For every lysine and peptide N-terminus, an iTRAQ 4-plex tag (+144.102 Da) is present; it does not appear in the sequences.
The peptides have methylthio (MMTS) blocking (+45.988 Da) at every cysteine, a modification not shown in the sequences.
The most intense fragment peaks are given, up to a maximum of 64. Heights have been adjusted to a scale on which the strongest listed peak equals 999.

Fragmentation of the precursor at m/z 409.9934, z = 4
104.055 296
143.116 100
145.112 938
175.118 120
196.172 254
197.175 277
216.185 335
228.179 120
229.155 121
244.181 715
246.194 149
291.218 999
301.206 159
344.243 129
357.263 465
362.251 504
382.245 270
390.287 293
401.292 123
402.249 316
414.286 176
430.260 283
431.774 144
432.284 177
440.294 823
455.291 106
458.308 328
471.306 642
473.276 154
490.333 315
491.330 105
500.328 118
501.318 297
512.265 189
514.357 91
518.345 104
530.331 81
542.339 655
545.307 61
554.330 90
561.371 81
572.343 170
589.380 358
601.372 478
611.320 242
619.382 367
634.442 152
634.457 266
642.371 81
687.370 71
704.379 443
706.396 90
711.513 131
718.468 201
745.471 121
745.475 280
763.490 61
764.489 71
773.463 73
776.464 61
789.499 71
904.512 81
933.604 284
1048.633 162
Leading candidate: VLTMDAVEKAK [confident, 99%]
Modifications: only the fixed ones
Monoisotopic mass: 1635.9595 Da
Error: -9.1 ppm
Protein match: Transketolase (tkt-2, B7JBD0)
Location: 12-22
Species: Acidithiobacillus ferrooxidans
Observed mass: 1635.944 Da
Order taken from the database: A6-V7
Fragment assignments: 104.06 (imm(M)) | 216.19 (a(1)) | 244.18 (b(1)) | 291.22 (y(1)) | 344.24 (y(2)-H2O) | 357.26 (b(2)) | 362.25 (y(2)) | 382.25 (y(4)²⁺) | 440.29 (b(3)-H2O) | 458.31 (b(3)) | 501.32 (internal-VEK) | 634.44 (y(3)) | 704.38 (b(5)) | 745.48 (y(4)-H2O) | 763.49 (y(4)) | 933.60 (y(6)) | 1048.63 (y(7))

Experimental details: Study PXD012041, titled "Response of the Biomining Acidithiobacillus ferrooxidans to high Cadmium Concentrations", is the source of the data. The analysed material came from Acidithiobacillus ferrooxidans ATCC 53993. Experimental condition: strain: ATCC 53993; material: cells; itraq mix: control (114), adapted to 100 mM CdSO4 (115), 60 min shock in 75 mM CdSO4 (116). Digestion of the proteins employed trypsin. For these measurements the instrument was TripleTOF 5600.